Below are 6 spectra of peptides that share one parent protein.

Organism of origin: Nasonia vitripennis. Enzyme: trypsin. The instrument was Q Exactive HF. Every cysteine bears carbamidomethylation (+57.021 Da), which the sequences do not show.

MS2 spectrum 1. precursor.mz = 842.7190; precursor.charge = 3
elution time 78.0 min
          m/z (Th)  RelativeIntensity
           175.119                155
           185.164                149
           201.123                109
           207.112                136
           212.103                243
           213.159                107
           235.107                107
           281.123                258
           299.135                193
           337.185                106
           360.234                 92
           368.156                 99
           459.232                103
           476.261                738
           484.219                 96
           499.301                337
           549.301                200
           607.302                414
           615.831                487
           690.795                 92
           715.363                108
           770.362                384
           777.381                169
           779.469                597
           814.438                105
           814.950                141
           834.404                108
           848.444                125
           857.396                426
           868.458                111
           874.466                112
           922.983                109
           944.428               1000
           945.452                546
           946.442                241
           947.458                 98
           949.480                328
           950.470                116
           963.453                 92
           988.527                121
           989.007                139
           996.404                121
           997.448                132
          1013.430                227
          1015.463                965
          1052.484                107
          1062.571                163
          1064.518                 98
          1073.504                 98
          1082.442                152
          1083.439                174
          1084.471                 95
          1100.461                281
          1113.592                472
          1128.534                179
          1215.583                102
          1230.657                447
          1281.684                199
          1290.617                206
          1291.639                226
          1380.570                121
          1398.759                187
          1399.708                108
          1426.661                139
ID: YAGGYSNSNVSPNSLASSYMPFGR
Reliability: 0.99
Fragment annotation: {"175.119": "y1", "201.123": "internal SL", "207.112": "a2", "212.103": "internal PN", "235.107": "b2", "281.123": "internal SPN-H2O", "299.135": "internal SPN", "459.232": "y4-NH3", "476.261": "y4", "607.302": "y5", "770.362": "y6", "857.396": "y7", "944.428": "y8", "996.404": "b10-NH3", "997.448": "y9-H2O", "1013.430": "b10", "1015.463": "y9", "1083.439": "b11-NH3", "1100.461": "b11", "1215.583": "y11", "1380.570": "b14-H2O"}

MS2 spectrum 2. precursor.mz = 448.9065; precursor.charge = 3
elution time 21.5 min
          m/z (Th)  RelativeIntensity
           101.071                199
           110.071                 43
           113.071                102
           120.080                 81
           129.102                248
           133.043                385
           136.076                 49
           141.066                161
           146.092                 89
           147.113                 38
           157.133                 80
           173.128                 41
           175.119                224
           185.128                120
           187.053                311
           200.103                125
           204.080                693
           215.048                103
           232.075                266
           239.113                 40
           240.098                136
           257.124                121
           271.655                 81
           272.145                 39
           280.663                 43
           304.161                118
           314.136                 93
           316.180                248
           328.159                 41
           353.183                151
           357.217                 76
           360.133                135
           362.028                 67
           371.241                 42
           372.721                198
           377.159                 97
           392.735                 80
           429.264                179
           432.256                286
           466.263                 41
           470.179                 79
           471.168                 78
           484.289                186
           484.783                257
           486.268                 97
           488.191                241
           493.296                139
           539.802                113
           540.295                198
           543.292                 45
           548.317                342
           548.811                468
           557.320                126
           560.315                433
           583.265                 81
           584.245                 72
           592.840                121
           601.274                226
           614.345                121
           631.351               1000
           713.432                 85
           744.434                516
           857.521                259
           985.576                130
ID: CAQQLLAQKER
Reliability: 0.99
Fragment annotation: {"101.071": "immonium Q", "133.043": "a1", "157.133": "internal LA-CO", "175.119": "y1", "185.128": "internal LA", "200.103": "internal AQ", "204.080": "a2", "232.075": "b2", "257.124": "internal QQ", "271.655": "y4-H2O++", "272.145": "y4-NH3++", "280.663": "y4++", "304.161": "y2", "316.180": "y5++", "328.159": "internal AQQ", "360.133": "b3", "372.721": "y6++", "429.264": "y7++", "432.256": "y3", "470.179": "b4-H2O", "471.168": "b4-NH3", "484.289": "y8-H2O++", "484.783": "y8-NH3++", "488.191": "b4", "493.296": "y8++", "543.292": "y4-NH3", "548.317": "y9-H2O++", "548.811": "y9-NH3++", "557.320": "y9++", "560.315": "y4", "583.265": "b5-H2O", "584.245": "b5-NH3", "592.840": "y10++", "601.274": "b5", "631.351": "y5", "744.434": "y6", "857.521": "y7", "985.576": "y8"}

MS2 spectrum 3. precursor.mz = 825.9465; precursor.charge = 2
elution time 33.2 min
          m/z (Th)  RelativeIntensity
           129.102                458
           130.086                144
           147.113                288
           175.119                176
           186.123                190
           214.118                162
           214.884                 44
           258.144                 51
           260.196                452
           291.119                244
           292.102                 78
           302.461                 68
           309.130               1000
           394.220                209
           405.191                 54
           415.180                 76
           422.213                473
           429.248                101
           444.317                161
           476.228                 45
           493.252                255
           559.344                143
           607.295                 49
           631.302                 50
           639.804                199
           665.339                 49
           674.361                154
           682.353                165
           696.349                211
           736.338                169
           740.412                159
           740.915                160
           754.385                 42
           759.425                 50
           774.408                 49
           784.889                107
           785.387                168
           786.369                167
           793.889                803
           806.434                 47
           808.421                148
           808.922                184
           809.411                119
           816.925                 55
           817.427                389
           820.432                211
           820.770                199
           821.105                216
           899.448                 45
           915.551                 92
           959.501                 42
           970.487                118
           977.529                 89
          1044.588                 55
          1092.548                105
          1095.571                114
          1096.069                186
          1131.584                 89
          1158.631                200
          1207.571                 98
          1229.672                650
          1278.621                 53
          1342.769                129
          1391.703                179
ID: GNHIANEKIDDAIIK
Reliability: 0.99
Fragment annotation: {"129.102": "y1-H2O", "130.086": "y1-NH3", "147.113": "y1", "258.144": "internal EK", "260.196": "y2", "291.119": "b3-H2O", "292.102": "b3-NH3", "309.130": "b3", "394.220": "a4", "405.191": "b4-NH3", "415.180": "internal IDDA", "422.213": "b4", "444.317": "y4", "476.228": "b5-NH3", "493.252": "b5", "559.344": "y5", "607.295": "b6", "631.302": "b12-NH3++", "639.804": "b12++", "696.349": "b13++", "736.338": "b7", "740.412": "y13++", "740.915": "y13++ M+1", "817.427": "p-NH3++", "915.551": "y8", "959.501": "b9-H2O", "977.529": "b9", "1044.588": "y9", "1092.548": "b10", "1158.631": "y10", "1207.571": "b11", "1229.672": "y11", "1278.621": "b12", "1342.769": "y12", "1391.703": "b13"}

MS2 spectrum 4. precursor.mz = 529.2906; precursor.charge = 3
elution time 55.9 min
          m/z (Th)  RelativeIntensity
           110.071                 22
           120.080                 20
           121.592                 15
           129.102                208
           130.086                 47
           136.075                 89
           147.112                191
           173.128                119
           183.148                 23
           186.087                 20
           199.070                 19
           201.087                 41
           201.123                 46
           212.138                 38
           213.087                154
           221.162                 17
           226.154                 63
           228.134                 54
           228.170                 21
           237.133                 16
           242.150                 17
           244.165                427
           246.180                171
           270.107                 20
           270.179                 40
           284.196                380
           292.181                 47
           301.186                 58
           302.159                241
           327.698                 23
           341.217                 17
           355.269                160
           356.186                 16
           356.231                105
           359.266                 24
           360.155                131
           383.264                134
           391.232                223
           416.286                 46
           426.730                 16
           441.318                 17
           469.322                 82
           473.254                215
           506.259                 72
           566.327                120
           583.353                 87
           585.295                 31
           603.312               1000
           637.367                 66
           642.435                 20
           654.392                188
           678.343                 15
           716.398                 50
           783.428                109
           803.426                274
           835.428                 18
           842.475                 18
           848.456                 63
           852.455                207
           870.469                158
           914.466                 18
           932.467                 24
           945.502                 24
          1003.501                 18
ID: KVQINAESLPDFPK
Reliability: 0.99
Fragment annotation: {"120.080": "immonium F", "129.102": "y1-H2O", "130.086": "y1-NH3", "147.112": "y1", "173.128": "internal SL-CO", "186.087": "internal NA", "201.087": "internal AE", "201.123": "internal SL", "213.087": "internal PD", "226.154": "b4-H2O++", "228.134": "internal VQ", "228.170": "b2", "242.150": "internal QI", "244.165": "y2", "292.181": "b5++", "302.159": "y5++", "327.698": "b6++", "341.217": "internal VQI", "356.231": "b3", "360.155": "internal PDF", "391.232": "y3", "426.730": "b8-H2O++", "506.259": "y4", "566.327": "b5-NH3", "583.353": "b5", "585.295": "y5-H2O", "603.312": "y5", "637.367": "b6-NH3", "654.392": "b6", "716.398": "y6", "783.428": "b7", "803.426": "y7", "842.475": "a8", "852.455": "b8-H2O", "870.469": "b8", "914.466": "y8-H2O", "932.467": "y8", "1003.501": "y9"}

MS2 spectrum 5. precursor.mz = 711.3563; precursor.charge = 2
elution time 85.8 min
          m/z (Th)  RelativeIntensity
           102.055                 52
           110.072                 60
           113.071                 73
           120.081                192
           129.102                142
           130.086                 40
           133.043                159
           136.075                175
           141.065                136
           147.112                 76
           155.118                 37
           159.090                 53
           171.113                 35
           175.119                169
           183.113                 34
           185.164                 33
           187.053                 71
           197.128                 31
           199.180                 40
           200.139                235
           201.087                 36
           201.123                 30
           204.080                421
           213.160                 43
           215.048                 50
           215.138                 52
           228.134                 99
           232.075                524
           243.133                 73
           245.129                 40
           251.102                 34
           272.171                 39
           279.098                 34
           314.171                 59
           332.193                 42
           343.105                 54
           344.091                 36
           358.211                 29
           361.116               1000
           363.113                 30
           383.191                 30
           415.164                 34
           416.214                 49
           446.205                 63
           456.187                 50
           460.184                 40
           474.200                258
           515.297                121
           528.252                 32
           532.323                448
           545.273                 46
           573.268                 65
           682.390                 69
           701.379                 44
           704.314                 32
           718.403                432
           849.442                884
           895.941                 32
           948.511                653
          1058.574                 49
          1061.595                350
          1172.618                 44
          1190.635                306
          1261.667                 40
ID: CAELVMWPFIR
Reliability: 0.99
Fragment annotation: {"102.055": "immonium E", "120.081": "immonium F", "133.043": "a1", "159.090": "immonium W", "175.119": "y1", "185.164": "internal LV-CO", "201.087": "internal AE", "204.080": "a2", "213.160": "internal LV", "215.138": "internal EL-CO", "232.075": "b2", "243.133": "internal EL", "245.129": "internal PF", "314.171": "internal AEL", "343.105": "b3-H2O", "358.211": "internal PFI", "361.116": "b3", "446.205": "a4", "456.187": "b4-H2O", "474.200": "b4", "515.297": "y4-NH3", "532.323": "y4", "545.273": "a5", "573.268": "b5", "701.379": "y5-NH3", "704.314": "b6", "718.403": "y5", "849.442": "y6", "948.511": "y7", "1061.595": "y8", "1172.618": "y9-H2O", "1190.635": "y9", "1261.667": "y10"}

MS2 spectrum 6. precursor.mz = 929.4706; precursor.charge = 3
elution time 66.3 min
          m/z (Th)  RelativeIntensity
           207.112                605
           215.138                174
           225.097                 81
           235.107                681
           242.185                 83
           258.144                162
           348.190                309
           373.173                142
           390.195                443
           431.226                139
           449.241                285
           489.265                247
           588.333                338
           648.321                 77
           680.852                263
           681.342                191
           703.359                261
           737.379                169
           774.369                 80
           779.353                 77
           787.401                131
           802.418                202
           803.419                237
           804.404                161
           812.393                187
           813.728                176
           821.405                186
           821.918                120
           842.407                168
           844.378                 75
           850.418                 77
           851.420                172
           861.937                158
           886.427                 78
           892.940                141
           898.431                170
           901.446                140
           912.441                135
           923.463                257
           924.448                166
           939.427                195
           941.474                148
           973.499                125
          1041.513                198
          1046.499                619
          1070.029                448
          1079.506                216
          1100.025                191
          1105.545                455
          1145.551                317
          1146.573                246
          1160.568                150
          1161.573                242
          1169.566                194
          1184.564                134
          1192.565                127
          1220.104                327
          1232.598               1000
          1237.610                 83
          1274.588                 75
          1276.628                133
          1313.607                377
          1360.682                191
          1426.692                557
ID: SFLTQAGHVNEELKSVDEVDVVNEK
Reliability: 0.99
Fragment annotation: {"207.112": "a2", "215.138": "internal LT", "235.107": "b2", "242.185": "internal LK", "258.144": "y2-H2O", "348.190": "b3", "373.173": "y3-NH3", "390.195": "y3", "431.226": "b4-H2O", "449.241": "b4", "489.265": "y4", "588.333": "y5", "680.852": "y12++", "703.359": "y6", "802.418": "y7", "821.405": "b15++", "842.407": "b8", "861.937": "b16-H2O++", "923.463": "y16++", "924.448": "b9-NH3", "941.474": "b9", "1041.513": "y18++", "1046.499": "y9", "1070.029": "y19++", "1100.025": "b20++", "1105.545": "y20++", "1145.551": "y10", "1160.568": "y21-H2O++", "1169.566": "y21++", "1184.564": "b11", "1220.104": "y22++", "1232.598": "y11", "1276.628": "y23++", "1313.607": "b12", "1360.682": "y12", "1426.692": "b13"}

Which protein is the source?
Uncharacterized protein (A0A7M7Q3P4).